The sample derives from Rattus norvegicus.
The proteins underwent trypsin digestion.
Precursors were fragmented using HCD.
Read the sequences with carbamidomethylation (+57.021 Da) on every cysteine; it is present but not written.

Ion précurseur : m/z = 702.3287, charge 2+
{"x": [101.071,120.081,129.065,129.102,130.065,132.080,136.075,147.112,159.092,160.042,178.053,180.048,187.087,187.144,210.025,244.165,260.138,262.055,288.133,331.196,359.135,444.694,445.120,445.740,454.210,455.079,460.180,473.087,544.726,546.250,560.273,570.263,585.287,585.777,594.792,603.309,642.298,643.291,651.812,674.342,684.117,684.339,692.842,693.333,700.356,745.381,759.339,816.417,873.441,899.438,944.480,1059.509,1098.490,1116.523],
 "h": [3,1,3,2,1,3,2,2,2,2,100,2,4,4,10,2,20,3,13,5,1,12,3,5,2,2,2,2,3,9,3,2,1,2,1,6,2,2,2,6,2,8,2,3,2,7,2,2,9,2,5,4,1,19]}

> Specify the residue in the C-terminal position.
Lysine, written K.

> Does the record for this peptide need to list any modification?
Negative.

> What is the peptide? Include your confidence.
TWGDAGAAAGGGTPSK
How sure: 99%
Also possible: none in contention

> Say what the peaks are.
* 129.102 = y1-H2O
* 147.112 = y1
* 159.092 = immonium W
* 260.138 = a2
* 288.133 = b2
* 331.196 = y3
* 359.135 = int(WGD)
* 460.180 = b4
* 603.309 = y7
* 643.291 = y15-NH3++
* 651.812 = y15++
* 674.342 = y8
* 745.381 = y9
* 816.417 = y10
* 873.441 = y11
* 944.480 = y12
* 1059.509 = y13
* 1116.523 = y14

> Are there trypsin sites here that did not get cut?
No.

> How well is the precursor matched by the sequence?
Theoretical m/z 702.3311; mass error -3.5 ppm.

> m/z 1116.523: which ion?
Identity of m/z 1116.523: y14 - the last 14 residues (GDAGAAAGGGTPSK), charge 1+.